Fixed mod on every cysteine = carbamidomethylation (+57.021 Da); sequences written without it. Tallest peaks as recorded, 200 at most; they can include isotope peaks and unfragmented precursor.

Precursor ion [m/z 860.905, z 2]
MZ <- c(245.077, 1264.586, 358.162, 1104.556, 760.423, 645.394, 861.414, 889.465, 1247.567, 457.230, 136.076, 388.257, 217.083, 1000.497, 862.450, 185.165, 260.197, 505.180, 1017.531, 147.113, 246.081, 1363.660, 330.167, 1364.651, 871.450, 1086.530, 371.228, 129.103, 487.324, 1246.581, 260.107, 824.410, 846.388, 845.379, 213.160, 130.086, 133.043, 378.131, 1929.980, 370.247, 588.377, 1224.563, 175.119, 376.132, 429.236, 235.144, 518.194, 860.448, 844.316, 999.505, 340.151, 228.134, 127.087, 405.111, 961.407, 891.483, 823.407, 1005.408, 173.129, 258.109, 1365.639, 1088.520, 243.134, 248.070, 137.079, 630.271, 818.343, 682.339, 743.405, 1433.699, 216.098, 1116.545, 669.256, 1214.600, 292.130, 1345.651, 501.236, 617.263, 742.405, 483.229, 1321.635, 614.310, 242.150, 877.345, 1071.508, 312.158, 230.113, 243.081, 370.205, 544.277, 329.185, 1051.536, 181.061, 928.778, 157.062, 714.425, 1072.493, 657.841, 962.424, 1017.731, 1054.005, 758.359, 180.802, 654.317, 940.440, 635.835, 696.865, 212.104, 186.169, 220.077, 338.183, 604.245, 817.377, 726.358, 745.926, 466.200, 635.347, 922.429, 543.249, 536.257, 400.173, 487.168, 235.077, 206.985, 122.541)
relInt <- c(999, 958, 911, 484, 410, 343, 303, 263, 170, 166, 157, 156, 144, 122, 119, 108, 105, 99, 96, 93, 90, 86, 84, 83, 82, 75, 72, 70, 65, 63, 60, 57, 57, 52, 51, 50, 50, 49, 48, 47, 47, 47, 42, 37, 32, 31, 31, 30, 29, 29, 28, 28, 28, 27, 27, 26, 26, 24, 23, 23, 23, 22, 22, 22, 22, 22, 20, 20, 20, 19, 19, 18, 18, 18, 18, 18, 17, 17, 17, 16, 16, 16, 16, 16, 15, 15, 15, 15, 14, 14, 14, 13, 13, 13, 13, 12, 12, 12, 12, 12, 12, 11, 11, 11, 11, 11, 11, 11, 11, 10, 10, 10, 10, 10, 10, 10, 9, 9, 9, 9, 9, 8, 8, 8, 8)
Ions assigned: 147.113 (y1 +K); 260.197 (y2 +I); 388.257 (y3 +Q); 487.324 (y4 +V); 588.377 (y5 +T); 645.394 (y6 +G); 760.423 (y7 +N(+0.98)); 889.465 (y8 +E); 1017.531 (y9 +Q); 1104.556 (y10 +S); 1264.586 (y11 +C); 1363.660 (y12 +V); 245.077 (b2 +DE); 358.162 (b3 +L); 457.230 (b4 +V); 617.263 (b5 +C); 129.103 (y1-H2O); 130.086 (y1-NH3); 370.247 (y3-H2O); 371.228 (y3-NH3); 742.405 (y7-H2O); 871.450 (y8-H2O); 999.505 (y9-H2O); 1000.497 (y9-NH3); 1246.581 (y11-H2O); 1247.567 (y11-NH3); 1345.651 (y12-H2O); 340.151 (b3-H2O); 217.083 (a2); 330.167 (a3); 429.236 (a4); 185.165 (LV-CO internal); 213.160 (LV internal); 216.098 (SQ internal); 220.077 (CS-CO internal); 228.134 (VQ internal); 230.113 (QE-CO internal); 242.150 (QI internal); 243.134 (EL internal); 248.070 (CS internal); 258.109 (QE internal); 260.107 (VC internal); 329.185 (TVQ internal); 376.132 (CSQ internal); 133.043 (Imm-C(cam)); 186.169 (LV-CO internal+i); 246.081 (b2+i)
Peptide call: DELVCSQEN(+0.98)GTVQIK
Probability: 99%
Molecular formula: C70H117N19O29S
Calculated mass: 1719.7985 Da
Intensity explained: 75%
Cleavages seen: 13 of 14

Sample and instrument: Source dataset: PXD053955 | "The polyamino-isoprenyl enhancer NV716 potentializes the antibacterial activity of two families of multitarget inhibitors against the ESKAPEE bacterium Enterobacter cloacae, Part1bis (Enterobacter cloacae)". Taxonomy: Enterobacter cloacae. Conditions of this sample: strain: ATCC 23355; material: cell lysate; extract: streptavidin enrichment of click-labelled proteins. The peptides result from digestion with trypsin. What were the spectra measured on? Q Exactive Plus. These are deconvoluted peaks, so an ion of higher charge, the precursor included, can appear at its 1+ m/z.